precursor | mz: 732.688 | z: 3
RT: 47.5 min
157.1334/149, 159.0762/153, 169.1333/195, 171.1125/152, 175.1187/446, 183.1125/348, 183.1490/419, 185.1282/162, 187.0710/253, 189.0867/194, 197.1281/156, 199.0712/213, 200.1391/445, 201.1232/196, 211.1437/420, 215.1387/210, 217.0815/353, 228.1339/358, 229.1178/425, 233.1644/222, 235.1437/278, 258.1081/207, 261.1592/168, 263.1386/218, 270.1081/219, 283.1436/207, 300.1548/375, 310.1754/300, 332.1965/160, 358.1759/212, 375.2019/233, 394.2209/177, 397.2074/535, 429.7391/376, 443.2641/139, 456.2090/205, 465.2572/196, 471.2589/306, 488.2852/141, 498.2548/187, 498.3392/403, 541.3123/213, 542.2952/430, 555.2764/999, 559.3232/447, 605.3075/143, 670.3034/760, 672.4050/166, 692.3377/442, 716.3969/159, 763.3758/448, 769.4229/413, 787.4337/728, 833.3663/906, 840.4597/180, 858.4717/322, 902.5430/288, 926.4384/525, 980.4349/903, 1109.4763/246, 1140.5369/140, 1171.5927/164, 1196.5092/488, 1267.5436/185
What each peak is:
- y2 +YK, 310.1754
- y3 +S, 397.2074
- y4 +T, 498.2548
- y5 +G, 555.2764
- y6 +D, 670.3034
- y7 +Y, 833.3663
- y8 +F, 980.4349
- y9 +E, 1109.4763
- y10 +S, 1196.5092
- y11 +A, 1267.5436
- b2 +QV, 228.1339
- b3 +F, 375.2019
- b4 +L, 488.2852
- b5 +A, 559.3232
- b6 +L, 672.4050
- b7 +D, 787.4337
- b8 +A, 858.4717
- b3-NH3, 358.1759
- b4-NH3, 471.2589
- b5-H2O, 541.3123
- b5-NH3, 542.2952
- b7-H2O, 769.4229
- b8-H2O, 840.4597
- a2, 200.1391
- int. LA-CO, 157.1334
- int. AS, 159.0762
- int. LA, 185.1282
- int. DA, 187.0710
- int. TS, 189.0867
- int. SE-H2O, 199.0712
- int. LD-CO, 201.1232
- int. SE, 217.0815
- int. LD, 229.1178
- int. FL-CO, 233.1644
- int. DAA, 258.1081
- int. FL, 261.1592
- int. ALD, 300.1548
- int. FLA, 332.1965
Suggested sequence: QVFLALDAAASEFYDGTSYK (99%)
Mods: none | Elemental formula: C101H146N22O33 | Matched intensity: 65% | Bond coverage: 17 of 19 | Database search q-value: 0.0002 | Order not fixed by the main ion series: Q1-V2, Y19-K20

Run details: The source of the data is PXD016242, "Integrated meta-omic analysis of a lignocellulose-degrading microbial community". Experimental condition: organism: SEM1b microbial consortium (Ruminiclostridium thermocellum, Coprothermobacter proteolyticus, Methanothermobacter thermautotrophicus and others); material: cells from culture; medium: spruce cellulose medium; time: 18 h. The digesting enzyme was trypsin. Spectra were acquired by HCD fragmentation; the instrument was Q Exactive.